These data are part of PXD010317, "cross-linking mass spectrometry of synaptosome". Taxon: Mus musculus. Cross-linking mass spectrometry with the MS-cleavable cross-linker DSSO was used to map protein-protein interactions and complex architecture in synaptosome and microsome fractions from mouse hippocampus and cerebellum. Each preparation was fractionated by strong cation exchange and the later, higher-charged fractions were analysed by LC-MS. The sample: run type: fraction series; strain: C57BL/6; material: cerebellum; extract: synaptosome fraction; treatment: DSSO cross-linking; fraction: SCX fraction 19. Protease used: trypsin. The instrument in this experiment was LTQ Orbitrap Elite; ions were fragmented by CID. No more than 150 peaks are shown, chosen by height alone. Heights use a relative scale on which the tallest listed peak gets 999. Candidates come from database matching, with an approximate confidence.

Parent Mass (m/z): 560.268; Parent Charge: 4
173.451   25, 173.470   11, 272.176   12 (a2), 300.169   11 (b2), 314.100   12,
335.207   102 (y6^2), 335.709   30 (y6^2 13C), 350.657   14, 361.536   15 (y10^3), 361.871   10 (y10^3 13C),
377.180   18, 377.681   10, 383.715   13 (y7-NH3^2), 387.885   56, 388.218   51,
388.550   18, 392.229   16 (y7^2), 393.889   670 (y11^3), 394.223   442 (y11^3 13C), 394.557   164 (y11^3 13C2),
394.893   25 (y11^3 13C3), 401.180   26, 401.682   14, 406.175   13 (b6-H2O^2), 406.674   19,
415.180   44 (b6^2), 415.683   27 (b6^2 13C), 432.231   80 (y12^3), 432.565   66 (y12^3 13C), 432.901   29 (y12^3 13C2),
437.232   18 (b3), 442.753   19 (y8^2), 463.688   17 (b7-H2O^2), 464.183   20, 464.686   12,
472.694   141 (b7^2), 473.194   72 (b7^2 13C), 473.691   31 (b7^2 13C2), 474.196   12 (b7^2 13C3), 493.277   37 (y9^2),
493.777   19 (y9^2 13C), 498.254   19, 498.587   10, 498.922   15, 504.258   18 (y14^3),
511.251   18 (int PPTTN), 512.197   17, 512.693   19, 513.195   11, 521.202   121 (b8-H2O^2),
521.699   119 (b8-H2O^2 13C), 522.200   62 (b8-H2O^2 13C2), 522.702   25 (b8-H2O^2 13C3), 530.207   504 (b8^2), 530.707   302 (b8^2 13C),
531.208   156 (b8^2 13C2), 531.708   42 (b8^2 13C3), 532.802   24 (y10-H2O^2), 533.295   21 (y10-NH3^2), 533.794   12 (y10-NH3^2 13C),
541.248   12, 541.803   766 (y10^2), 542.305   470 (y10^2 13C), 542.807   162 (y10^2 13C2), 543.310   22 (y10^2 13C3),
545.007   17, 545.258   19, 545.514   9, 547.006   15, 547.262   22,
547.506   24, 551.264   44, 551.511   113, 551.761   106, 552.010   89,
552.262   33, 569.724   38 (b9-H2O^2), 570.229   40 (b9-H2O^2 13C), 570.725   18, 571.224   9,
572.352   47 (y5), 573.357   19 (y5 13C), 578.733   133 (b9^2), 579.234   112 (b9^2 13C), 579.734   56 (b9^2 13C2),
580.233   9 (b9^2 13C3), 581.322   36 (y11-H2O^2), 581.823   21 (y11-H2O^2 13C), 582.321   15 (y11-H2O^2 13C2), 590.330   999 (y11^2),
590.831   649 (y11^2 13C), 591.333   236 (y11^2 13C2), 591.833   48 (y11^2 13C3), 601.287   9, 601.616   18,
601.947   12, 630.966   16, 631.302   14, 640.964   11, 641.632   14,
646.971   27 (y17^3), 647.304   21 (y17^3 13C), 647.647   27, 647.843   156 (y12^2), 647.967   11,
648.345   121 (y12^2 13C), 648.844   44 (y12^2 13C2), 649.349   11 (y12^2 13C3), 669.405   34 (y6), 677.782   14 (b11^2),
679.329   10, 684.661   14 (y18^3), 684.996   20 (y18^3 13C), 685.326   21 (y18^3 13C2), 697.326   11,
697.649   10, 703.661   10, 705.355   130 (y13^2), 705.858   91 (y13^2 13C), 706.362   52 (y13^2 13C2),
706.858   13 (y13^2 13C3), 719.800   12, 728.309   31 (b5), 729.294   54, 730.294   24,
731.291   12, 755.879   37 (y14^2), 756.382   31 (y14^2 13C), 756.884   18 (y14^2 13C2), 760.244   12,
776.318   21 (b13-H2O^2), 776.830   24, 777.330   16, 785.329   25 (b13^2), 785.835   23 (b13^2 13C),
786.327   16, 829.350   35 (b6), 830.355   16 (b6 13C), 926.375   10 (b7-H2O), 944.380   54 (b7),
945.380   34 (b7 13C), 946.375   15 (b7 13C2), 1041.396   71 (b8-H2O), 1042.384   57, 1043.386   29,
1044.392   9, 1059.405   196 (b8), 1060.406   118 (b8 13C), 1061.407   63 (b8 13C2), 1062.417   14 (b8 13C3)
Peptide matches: {"WLHC(+57.02)MTDDPPTTNPPTARK": "99%"}
Chemical formula: C96H148N28O30S2
Bond coverage: 13 of 18
Protein: NADH dehydrogenase [ubiquinone] 1 alpha subcomplex subunit 12 (Ndufa12, Q7TMF3)
Measured neutral mass: 2237.043 Da